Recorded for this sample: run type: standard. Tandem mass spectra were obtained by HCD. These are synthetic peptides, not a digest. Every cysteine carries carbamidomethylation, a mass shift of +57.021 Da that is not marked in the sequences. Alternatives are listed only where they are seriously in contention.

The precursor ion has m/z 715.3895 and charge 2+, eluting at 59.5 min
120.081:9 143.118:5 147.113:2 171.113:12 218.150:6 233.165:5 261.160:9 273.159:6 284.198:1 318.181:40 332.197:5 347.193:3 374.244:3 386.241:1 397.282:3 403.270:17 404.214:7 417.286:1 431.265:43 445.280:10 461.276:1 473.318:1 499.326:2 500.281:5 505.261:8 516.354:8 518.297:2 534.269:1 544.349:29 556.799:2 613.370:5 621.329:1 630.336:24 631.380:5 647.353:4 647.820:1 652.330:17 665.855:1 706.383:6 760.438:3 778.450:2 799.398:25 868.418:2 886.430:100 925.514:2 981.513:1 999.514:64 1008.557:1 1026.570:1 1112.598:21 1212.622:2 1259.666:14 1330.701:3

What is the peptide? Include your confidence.
VAFLISFFTGEAK
Confidence: 99%

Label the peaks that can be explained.
y1 +K 147.113
y2 +A 218.150
y3 +E 347.193
y4 +G 404.214
y5 +T 505.261
y6 +F 652.330
y7 +F 799.398
y8 +S 886.430
y9 +I 999.514
y10 +L 1112.598
y10^2 556.799
y11 +F 1259.666
y11^2 630.336
y12 +A 1330.701
y12^2 665.855
b2 +VA 171.113
b3 +F 318.181
b4 +L 431.265
b5 +I 544.349
b6 +S 631.380
b7 +F 778.450
b8 +F 925.514
b9 +T 1026.570
b11 +GE 1212.622
y8-18 868.418
y9-18 981.513
y11-18^2 621.329
b6-18 613.370
b7-18 760.438
b9-18 1008.557
a2 143.118
a4 403.270
a5 516.354
parent-18^2 706.383
int. FL-28 233.165
int. FL 261.160
int. AFL 332.197
int. FLI 374.244
int. AFLI 445.280
int. FLIS 461.276
imm(F) 120.081

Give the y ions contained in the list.
y1, y2, y3, y4, y5, y6, y7, y8, y9, y10, y11 and y12.

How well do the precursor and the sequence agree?
m/z calculated: 715.3899. Resulting error: -0.6 ppm.

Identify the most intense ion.
m/z 886.430 corresponds to y8, i.e. the last 8 residues (SFFTGEAK), charge 1+.